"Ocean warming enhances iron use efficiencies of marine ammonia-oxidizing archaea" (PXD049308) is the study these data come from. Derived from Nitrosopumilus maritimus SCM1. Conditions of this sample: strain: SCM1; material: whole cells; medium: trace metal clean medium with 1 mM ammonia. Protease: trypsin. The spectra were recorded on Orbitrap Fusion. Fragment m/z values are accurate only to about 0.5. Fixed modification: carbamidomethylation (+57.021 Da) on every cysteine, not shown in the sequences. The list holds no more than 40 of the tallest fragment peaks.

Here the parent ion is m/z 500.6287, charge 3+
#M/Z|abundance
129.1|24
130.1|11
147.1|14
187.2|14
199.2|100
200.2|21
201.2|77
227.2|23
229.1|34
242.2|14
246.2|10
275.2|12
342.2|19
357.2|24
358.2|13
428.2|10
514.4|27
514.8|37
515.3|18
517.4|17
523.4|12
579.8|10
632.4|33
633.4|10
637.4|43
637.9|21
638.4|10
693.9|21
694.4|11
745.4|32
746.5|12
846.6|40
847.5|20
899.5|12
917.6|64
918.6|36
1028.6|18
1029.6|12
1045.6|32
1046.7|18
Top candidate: IIDIQATIDELKK
Conf.: near certain
Modifications: none
Elemental formula: C67H118N16O22
Share of listed intensity explained: 66%
Bonds covered: 11 of 12
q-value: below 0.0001
Protein match: site-specific DNA-methyltransferase (adenine-specific) (Nmar_0606, A9A373)
Taxon: Nitrosopumilus maritimus
Neutral mass: 1498.864 Da
Ions assigned:
a(2)	199.2
y(8)	917.6
y(11)++	637.4
y(7)	846.6
y(8) isotope	918.6
y(5)	632.4
y(9)	1045.6
y(6)	745.4
y(9)-H2O++	514.4
y(1)-H2O	129.1
b(2)	227.2
y(12)++	693.9
y(7) isotope	847.5
b(3)	342.2
y(9)-NH3	1028.6
y(9) isotope	1046.7
y(4)	517.4
y(1)	147.1
y(6) isotope	746.5
y(9)++	523.4
y(9)-NH3 isotope	1029.6
y(2)	275.2
y(5) isotope	633.4
y(10)++	579.8